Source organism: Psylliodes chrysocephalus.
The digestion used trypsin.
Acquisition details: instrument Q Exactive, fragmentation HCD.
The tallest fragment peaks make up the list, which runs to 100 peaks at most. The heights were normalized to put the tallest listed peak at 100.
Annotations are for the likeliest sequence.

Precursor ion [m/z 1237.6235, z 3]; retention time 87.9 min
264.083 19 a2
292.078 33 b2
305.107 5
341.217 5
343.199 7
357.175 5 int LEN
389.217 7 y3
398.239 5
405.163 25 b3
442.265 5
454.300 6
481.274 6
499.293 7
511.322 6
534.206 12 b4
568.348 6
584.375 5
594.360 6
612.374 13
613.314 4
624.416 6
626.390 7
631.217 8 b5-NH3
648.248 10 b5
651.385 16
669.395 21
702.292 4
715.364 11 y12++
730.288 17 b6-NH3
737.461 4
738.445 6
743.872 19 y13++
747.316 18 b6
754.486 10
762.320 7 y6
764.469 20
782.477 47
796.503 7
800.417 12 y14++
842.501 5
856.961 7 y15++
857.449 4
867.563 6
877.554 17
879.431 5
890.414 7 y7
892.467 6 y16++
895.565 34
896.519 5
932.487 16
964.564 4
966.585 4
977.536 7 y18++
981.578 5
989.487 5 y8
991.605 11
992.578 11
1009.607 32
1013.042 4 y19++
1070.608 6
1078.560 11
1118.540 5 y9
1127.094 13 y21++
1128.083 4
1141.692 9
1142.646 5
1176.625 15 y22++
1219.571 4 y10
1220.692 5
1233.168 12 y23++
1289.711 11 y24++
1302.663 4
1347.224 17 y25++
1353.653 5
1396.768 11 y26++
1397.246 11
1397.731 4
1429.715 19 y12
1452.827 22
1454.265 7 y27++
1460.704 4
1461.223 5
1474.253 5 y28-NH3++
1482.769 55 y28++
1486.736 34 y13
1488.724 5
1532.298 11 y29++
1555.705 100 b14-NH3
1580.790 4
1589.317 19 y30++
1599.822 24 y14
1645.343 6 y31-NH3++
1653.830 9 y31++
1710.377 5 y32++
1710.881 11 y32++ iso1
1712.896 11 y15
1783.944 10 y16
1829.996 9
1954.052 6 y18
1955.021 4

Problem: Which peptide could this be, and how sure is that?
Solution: C[Carbamidomethyl]MLENVGDVDLLVNNAGLAILGPLTEVKEEDVDR (99%)

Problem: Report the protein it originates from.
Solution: Ketoreductase domain-containing protein (PSYICH_LOCUS8297, A0A9P0CQE6), residues 69 to 102.

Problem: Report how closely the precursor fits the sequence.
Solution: Theory gives m/z 1237.6254; the error is then -1.5 ppm.